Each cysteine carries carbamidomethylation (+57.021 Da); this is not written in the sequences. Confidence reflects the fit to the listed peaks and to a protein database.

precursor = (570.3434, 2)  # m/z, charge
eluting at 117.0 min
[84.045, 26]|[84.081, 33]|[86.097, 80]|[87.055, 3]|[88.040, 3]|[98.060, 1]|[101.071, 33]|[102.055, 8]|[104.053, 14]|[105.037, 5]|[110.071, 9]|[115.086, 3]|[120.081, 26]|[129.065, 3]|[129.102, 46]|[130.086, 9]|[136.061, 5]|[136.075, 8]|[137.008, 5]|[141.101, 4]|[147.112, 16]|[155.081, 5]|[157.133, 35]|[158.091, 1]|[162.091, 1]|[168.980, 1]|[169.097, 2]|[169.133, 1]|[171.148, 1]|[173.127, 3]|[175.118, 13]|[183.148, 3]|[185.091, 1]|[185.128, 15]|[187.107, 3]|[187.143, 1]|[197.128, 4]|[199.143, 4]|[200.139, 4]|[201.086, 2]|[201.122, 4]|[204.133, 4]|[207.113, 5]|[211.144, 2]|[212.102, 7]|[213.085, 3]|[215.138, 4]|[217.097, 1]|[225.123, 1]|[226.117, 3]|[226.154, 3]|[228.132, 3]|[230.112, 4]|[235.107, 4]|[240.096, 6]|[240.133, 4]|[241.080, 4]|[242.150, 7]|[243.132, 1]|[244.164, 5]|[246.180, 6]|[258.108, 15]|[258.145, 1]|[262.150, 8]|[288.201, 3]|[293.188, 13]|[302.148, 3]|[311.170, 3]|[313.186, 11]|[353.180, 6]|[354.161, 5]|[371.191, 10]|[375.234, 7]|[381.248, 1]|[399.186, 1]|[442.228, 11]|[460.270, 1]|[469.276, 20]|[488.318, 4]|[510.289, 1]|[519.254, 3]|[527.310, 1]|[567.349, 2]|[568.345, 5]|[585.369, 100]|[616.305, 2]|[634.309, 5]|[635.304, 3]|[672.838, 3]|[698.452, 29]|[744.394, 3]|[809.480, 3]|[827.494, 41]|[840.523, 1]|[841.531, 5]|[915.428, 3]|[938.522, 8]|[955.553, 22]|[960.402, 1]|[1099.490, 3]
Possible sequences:
#1 ALQELPLSLR | firm
Modifications: none
Formula: C51H90N14O15
Calculated mass: 1138.6710 Da
Intensity explained: 62%
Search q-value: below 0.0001
Order not shown by the fragments: A1-L2
Ions assigned: 84.045 (imm. E-H2O) | 86.097 (imm. L/I) | 101.071 (imm. Q) | 102.055 (imm. E) | 157.133 (a2) | 158.091 (y1-NH3) | 173.127 (int(LS-CO)) | 175.118 (y1) | 183.148 (int(LP-CO)) | 185.128 (b2) | 201.122 (int(LS)) | 211.144 (int(LP)) | 215.138 (int(EL-CO)) | 225.123 (int(EL-H2O)) | 230.112 (int(QE-CO)) | 240.096 (int(QE-H2O)) | 242.150 (int(LQ)) | 243.132 (int(EL)) | 258.108 (int(QE)) | 288.201 (y2) | 293.188 (y5++) | 313.186 (b3) | 353.180 (int(LQE-H2O)) | 371.191 (int(LQE)) | 375.234 (y3) | 442.228 (b4) | 469.276 (y8-H2O++) | 488.318 (y4) | 568.345 (y5-NH3) | 585.369 (y5) | 698.452 (y6) | 809.480 (y7-H2O) | 827.494 (y7) | 938.522 (y8-NH3) | 955.553 (y8)

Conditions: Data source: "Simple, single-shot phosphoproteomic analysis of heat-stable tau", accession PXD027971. Species in the dataset: Macaca mulatta and Rattus norvegicus. The study develops an antibody-free, single-shot LC-MS/MS method to profile phosphorylation across the whole heat-stable tau protein, first in young versus aged rat frontal cortex and then in rhesus macaque prefrontal cortex. Macaques of different ages, young (<18 years) and aged (>18 years), including an aged animal with known low tau phosphorylation, were analysed. Each sample was run as total lysate and after TiO2 phosphopeptide enrichment, using either DTT or TCEP reduction. The sample: material: dorsolateral prefrontal cortex; time: 28.6 years of age; age group: aged; extract: heat-stable fraction, total lysate (unenriched). Proteolysis was carried out with trypsin. Acquisition was done on Q Exactive.